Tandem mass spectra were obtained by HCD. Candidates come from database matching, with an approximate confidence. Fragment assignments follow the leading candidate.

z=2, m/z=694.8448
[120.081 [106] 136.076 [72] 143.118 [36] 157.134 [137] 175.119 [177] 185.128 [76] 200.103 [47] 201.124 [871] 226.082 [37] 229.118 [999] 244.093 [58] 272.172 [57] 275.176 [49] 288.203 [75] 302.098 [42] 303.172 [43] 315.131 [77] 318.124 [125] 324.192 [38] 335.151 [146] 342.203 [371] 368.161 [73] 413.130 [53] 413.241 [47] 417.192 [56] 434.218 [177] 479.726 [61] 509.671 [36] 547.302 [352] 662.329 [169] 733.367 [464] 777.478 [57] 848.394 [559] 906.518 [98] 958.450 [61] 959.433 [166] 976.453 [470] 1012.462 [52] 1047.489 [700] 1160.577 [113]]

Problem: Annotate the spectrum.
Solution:
int LA-28 157.13
y1 175.12
int LA 185.13
int AQ 200.10
a2 201.12
b2 229.12
int QD 244.09
int DAD 302.10
int AQD 315.13
y2-17 318.12
b3-18 324.19
y2 335.15
b3 342.20
b4 413.24
y3-17 417.19
y3 434.22
y8-18^2+ 479.73
y4 547.30
y5 662.33
y6 733.37
y7 848.39
y8-18 958.45
y8-17 959.43
y8 976.45
y9 1047.49
y10 1160.58

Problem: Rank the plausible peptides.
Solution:
1) DLLAQDADIVC(cam)R (99%)

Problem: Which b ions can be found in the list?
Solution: b2, b3 and b4.

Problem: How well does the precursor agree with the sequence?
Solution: -1.1 ppm, based on a calculated m/z of 694.8456.